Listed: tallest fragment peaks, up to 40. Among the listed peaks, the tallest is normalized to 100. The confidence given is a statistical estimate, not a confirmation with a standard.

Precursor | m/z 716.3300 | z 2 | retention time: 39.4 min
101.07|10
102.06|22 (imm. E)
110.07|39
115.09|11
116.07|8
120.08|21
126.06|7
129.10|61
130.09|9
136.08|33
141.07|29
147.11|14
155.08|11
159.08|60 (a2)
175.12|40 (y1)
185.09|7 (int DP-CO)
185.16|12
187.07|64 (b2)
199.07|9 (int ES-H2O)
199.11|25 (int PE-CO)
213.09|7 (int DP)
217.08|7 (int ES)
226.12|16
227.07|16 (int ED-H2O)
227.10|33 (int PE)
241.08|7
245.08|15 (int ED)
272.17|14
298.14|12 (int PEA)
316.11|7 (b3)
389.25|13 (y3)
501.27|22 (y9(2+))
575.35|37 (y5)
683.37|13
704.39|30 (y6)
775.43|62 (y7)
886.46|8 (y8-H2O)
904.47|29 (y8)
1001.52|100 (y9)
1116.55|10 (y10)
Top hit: GEEDPEAESVTLR (probable)
Chemical formula: C58H94N16O26 | Calculated mass: 1430.6525 Da | Explained intensity: 67% | Bond coverage: 9 of 12 | From protein: Fermitin family homolog 3 (FERMT3, Q86UX7) | Organism: Homo sapiens | Measured neutral mass: 1430.645 Da | Order taken from the database: G1-E2, S9-V10, T11-L12

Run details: The sample was prepared from Homo sapiens. Conditions of this sample: material: peripheral blood mononuclear cells; treatment: inflammatory stimulation plus dexamethasone; extract: cytoplasmic proteins. Frag. method: HCD.